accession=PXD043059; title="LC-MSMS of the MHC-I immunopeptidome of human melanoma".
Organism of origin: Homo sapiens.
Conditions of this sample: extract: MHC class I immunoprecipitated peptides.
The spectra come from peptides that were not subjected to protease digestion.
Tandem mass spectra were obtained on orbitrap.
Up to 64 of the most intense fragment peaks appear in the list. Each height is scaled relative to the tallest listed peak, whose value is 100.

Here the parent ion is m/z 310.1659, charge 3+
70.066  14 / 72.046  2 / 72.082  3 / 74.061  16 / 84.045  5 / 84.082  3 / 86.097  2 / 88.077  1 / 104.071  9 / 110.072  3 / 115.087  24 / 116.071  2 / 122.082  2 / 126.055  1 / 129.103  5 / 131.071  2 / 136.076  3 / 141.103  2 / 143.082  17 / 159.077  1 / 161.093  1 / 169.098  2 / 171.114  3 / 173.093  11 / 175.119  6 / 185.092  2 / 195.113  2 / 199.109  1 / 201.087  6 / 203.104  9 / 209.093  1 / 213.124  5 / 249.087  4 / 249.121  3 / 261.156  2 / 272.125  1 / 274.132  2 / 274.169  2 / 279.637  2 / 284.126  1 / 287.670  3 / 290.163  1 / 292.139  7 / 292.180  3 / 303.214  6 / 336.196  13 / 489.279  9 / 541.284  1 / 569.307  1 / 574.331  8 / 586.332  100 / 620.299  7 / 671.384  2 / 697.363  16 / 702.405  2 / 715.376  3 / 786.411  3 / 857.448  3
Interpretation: AAAEPGEKR
Match probability: 0.99
Mods: none
Monoisotopic mass: 927.4774 Da
Precursor mass error: -1.6 ppm
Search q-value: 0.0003
Source protein: Mitogen-activated protein kinase kinase kinase 1 (MAP3K1, Q13233)
Protein positions: 139-147
Taxon: Homo sapiens
Measured neutral mass: 927.476 Da
Marked peaks:
70.066  14 immonium P / 72.046  2 ? / 72.082  3 ? / 74.061  16 ? / 84.045  5 immonium E-H2O / 84.082  3 immonium K-NH3 / 86.097  2 ? / 88.077  1 ? / 104.071  9 ? / 110.072  3 ? / 115.087  24 a2 / 116.071  2 ? / 122.082  2 ? / 126.055  1 ? / 129.103  5 ? / 131.071  2 ? / 136.076  3 ? / 141.103  2 ? / 143.082  17 b2 / 159.077  1 ? / 161.093  1 ? / 169.098  2 ? / 171.114  3 ? / 173.093  11 int AE-CO / 175.119  6 y1 / 185.092  2 ? / 195.113  2 ? / 199.109  1 ? / 201.087  6 int AE / 203.104  9 ? / 209.093  1 ? / 213.124  5 ? / 249.087  4 ? / 249.121  3 ? / 261.156  2 ? / 272.125  1 int AAE / 274.132  2 ? / 274.169  2 ? / 279.637  2 ? / 284.126  1 int EPG / 287.670  3 ? / 290.163  1 ? / 292.139  7 ? / 292.180  3 ? / 303.214  6 y2 / 336.196  13 ? / 489.279  9 y4 / 541.284  1 ? / 569.307  1 y5-NH3 / 574.331  8 ? / 586.332  100 y5 / 620.299  7 ? / 671.384  2 ? / 697.363  16 y6-H2O / 702.405  2 ? / 715.376  3 y6 / 786.411  3 y7 / 857.448  3 y8